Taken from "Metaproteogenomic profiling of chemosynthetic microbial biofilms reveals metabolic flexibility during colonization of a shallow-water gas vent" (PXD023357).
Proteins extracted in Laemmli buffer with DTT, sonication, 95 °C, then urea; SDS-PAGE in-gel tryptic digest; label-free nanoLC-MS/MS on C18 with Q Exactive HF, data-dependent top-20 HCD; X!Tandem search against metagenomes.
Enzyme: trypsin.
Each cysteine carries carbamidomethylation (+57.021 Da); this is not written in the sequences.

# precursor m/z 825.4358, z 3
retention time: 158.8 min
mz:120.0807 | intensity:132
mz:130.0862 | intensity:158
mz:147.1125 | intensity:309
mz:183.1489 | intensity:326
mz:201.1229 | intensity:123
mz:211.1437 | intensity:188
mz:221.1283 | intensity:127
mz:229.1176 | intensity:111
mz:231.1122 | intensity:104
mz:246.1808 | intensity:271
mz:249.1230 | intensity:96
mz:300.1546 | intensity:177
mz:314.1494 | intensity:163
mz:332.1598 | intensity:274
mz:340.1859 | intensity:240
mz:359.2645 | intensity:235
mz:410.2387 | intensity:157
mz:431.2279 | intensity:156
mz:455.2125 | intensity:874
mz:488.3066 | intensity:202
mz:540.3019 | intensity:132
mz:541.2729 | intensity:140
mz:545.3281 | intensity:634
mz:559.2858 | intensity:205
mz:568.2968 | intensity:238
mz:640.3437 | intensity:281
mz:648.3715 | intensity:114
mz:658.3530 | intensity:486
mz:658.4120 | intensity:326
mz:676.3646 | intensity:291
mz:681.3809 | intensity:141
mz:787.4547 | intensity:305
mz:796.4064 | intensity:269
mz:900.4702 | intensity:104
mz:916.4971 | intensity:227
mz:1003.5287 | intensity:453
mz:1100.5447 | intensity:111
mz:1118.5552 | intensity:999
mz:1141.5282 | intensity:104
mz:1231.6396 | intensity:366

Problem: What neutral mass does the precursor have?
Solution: Evaluating 3 × (m/z − 1.00728) gives 2473.286 Da.

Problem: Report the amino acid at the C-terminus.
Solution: The residue is lysine (K).

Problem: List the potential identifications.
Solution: FTTVAGVPIEDLLDSEEIGEIVK (secure)

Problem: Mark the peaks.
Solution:
y10: 1118.5552
int(PIED): 455.2125
y5: 545.3281
b7-H2O: 658.3530
y9: 1003.5287
y11: 1231.6396
int(PI-CO): 183.1489
y6: 658.4120
y1: 147.1125
y7: 787.4547
b7: 676.3646
b3-H2O: 332.1598
y2: 246.1808
int(PIE): 340.1859
int(PIEDL): 568.2968
y3: 359.2645
y8: 916.4971
b6-H2O: 559.2858
y4: 488.3066
int(PI): 211.1437
int(EIG): 300.1546
y1-NH3: 130.0862
b4-H2O: 431.2279
int(PIEDLL): 681.3809
imm F: 120.0807
a2: 221.1283
int(TV): 201.1229
a7: 648.3715
y10-H2O: 1100.5447
int(DL): 229.1176
b2-H2O: 231.1122
b2: 249.1230